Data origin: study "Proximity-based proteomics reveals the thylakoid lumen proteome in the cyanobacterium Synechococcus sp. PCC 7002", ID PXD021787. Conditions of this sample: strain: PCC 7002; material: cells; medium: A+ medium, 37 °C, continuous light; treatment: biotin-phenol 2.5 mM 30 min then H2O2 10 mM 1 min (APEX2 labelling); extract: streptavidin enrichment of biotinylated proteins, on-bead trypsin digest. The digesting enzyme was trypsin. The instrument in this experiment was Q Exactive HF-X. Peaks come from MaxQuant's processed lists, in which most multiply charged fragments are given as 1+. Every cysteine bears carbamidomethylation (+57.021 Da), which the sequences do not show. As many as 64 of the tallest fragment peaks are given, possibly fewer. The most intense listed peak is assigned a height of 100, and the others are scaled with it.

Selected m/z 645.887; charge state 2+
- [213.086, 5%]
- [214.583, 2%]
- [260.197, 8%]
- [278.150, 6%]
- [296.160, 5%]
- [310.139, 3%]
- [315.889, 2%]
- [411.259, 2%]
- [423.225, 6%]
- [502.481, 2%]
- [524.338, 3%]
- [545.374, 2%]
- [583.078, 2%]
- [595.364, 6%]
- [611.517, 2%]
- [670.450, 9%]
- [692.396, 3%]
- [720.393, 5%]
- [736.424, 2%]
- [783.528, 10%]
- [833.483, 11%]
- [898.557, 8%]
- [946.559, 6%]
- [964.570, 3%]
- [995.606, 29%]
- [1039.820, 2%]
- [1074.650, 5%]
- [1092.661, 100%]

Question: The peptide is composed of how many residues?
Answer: Length: 12 residues.

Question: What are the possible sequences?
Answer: TPPPDLPSLLLK (prob. 99%)

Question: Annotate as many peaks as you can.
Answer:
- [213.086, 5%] [internal-PD]
- [214.583, 2%] [?]
- [260.197, 8%] [y2]
- [278.150, 6%] [b3-H2O]
- [296.160, 5%] [b3]
- [310.139, 3%] [internal-PPD]
- [315.889, 2%] [?]
- [411.259, 2%] [internal-LPSL]
- [423.225, 6%] [internal-PPDL]
- [502.481, 2%] [?]
- [524.338, 3%] [?]
- [545.374, 2%] [?]
- [583.078, 2%] [?]
- [595.364, 6%] [y11^2]
- [611.517, 2%] [?]
- [670.450, 9%] [y6]
- [692.396, 3%] [?]
- [720.393, 5%] [?]
- [736.424, 2%] [?]
- [783.528, 10%] [y7]
- [833.483, 11%] [?]
- [898.557, 8%] [y8]
- [946.559, 6%] [?]
- [964.570, 3%] [?]
- [995.606, 29%] [y9]
- [1039.820, 2%] [?]
- [1074.650, 5%] [y10-H2O]
- [1092.661, 100%] [y10]

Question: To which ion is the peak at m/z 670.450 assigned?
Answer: At m/z 670.450 the ion is y6, which denotes the last 6 residues (PSLLLK), charge 1+.

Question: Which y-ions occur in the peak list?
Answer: y2, y6, y7, y8, y9, y10 and y11.

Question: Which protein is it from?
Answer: ATP-dependent Clp protease proteolytic subunit (clpP, A0ABT6F063, Candidatus Synechococcus), residues 20 to 31; the same sequence is also encoded elsewhere (other genes: 1).

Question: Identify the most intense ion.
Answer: The ion observed at m/z 1092.661 is y10. It represents the last 10 residues (PPDLPSLLLK), charge 1+.